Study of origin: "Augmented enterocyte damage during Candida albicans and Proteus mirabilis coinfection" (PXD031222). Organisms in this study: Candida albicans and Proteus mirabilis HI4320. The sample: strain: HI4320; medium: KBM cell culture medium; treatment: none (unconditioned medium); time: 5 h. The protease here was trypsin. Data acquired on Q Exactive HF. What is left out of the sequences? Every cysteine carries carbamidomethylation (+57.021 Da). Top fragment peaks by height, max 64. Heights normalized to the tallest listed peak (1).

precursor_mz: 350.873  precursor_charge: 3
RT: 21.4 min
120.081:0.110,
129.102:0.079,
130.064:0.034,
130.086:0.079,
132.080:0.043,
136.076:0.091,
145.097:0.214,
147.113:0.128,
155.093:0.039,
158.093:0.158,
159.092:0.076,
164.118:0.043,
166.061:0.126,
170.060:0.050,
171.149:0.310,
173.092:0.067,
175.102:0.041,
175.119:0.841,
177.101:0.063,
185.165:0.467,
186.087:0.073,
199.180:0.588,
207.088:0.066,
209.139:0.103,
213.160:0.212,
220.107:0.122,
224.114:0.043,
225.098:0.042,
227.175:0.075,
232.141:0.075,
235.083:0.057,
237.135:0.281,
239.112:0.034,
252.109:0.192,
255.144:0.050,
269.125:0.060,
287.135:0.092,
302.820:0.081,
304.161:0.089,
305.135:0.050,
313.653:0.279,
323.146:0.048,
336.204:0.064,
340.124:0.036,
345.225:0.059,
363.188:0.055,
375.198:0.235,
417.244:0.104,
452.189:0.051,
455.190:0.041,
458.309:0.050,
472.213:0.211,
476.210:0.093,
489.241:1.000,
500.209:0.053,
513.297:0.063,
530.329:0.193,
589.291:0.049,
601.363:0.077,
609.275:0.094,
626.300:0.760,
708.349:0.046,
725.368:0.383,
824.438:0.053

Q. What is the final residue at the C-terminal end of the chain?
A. Arginine (R)

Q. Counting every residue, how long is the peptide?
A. A total of 9 residues.

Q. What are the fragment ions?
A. 175.119 is y1 | 304.161 is y2 | 375.198 is y3 | 489.241 is y4 | 626.300 is y5 | 313.653 is y5^2 | 725.368 is y6 | 363.188 is y6^2 | 824.438 is y7 | 227.175 is b2 | 158.093 is y1-NH3 | 287.135 is y2-NH3 | 472.213 is y4-NH3 | 609.275 is y5-NH3 | 199.180 is a2 | 185.165 is LV-CO internal | 186.087 is NA internal | 209.139 is VH-CO internal | 213.160 is LV internal | 224.114 is HN-CO internal | 237.135 is VH internal | 252.109 is HN internal | 323.146 is HNA internal | 336.204 is VVH internal | 452.189 is HNAE internal

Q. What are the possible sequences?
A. LLVVHNAER
How sure: 0.99

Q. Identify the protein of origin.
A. LPS-assembly lipoprotein LptE (rlpB, B4EV13, Proteus mirabilis), residues 157 to 165.

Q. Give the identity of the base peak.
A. m/z 489.241 is labelled y4, which refers to the last 4 residues (NAER), charge 1+.

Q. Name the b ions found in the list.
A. b2.

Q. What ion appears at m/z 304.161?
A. That's y2 at m/z 304.161, in other words the last 2 residues (ER), charge 1+.